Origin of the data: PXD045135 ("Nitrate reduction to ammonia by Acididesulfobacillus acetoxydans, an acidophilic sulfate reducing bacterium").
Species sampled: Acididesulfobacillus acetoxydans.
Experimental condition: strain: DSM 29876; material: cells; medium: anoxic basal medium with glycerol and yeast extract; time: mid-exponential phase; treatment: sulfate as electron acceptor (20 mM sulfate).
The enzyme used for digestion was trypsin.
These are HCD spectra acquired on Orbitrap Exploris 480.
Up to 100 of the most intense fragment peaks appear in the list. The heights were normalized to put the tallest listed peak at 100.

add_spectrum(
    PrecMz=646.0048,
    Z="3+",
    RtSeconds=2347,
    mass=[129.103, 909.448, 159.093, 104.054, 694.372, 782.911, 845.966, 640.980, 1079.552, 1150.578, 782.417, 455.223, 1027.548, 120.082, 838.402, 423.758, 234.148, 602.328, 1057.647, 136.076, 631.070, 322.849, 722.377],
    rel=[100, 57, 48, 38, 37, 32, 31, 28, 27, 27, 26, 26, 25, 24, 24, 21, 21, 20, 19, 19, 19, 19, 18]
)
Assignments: 104.05 -> Imm-M | 129.10 -> y1-H2O | 234.15 -> y2 | 455.22 -> y8++ | 602.33 -> y17+++ | 838.40 -> y7 | 845.97 -> y16++ | 909.45 -> y8 | 1027.55 -> b10 | 1079.55 -> y10 | 1150.58 -> y11
Sequence: MNKAELVAAVAEKTDMSK
Match probability: 90%
Modifications: none
Monoisotopic mass: 1934.9805 Da
Mass error: +6.2 ppm
Share of listed intensity explained: 56%
Bonds covered: 7 of 17
Species: Acididesulfobacillus acetoxydans
Neutral mass: 1934.993 Da
Stretches of unproven order: K3-V7, A9-V10, E12-M16, S17-K18